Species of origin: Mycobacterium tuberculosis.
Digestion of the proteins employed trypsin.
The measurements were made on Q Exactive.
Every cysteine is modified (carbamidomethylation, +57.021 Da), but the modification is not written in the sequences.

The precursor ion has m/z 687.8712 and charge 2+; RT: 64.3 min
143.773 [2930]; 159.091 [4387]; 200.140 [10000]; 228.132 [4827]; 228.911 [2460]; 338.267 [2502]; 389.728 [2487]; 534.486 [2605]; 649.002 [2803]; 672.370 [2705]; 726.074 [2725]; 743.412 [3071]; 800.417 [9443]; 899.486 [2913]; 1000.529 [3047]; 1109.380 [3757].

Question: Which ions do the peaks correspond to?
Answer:
672.370,y6
800.417,y8
899.486,y9
1000.529,y10
228.132,b2
200.140,a2

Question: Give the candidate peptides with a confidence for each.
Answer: NLFTVGATPEVAR
Reliability: 0.99
Other possibilities: -

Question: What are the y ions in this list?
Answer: y6, y8, y9 and y10.

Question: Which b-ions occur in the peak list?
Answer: b2.

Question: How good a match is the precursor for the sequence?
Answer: Error in ppm: -1.8 (calculated m/z 687.8724).

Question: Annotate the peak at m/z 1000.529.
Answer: m/z 1000.529 corresponds to y10, i.e. the last 10 residues (TVGATPEVAR), charge 1+.